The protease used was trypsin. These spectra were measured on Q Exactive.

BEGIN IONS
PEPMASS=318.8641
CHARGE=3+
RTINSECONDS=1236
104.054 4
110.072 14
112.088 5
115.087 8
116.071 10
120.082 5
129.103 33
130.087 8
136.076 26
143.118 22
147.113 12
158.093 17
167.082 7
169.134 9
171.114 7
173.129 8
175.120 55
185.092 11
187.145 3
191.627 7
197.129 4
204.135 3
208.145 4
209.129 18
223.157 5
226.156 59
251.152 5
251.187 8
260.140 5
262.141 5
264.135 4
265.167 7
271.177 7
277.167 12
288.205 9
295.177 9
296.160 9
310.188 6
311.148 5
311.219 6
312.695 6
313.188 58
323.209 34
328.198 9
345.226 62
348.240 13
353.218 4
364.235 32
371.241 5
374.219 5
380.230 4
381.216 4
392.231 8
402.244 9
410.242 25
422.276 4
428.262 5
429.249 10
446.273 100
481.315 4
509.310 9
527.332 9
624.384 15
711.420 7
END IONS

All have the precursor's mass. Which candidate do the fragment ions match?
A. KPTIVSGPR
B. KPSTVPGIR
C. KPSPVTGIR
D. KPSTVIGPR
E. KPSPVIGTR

Chosen: C (KPSPVTGIR). b and y ion matches: 2 for A, 6 for B, 8 for C, 4 for D and 6 for E.

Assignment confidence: 0.99
Explained peaks: R-NH3 immonium at 112.088, int GI-CO at 143.118, y_1-NH3 at 158.093, int PS-H2O at 167.082, int PV-CO at 169.134, int GI at 171.114, y_1 at 175.120, int PS at 185.092, int PV at 197.129, b_2-H2O at 208.145, b_2-NH3 at 209.129, b_2 at 226.156, y_2-NH3 at 271.177, y_2 at 288.205, b_3-H2O at 295.177, b_3-NH3 at 296.160, y_6-H2O++ at 312.695, b_3 at 313.188, y_3-NH3 at 328.198, y_3 at 345.226, int PSPV at 381.216, b_4-H2O at 392.231, b_4 at 410.242, y_4-H2O at 428.262, y_4-NH3 at 429.249, y_4 at 446.273, a_5 at 481.315, b_5 at 509.310, y_5-H2O at 527.332, y_6-H2O at 624.384, y_7-H2O at 711.420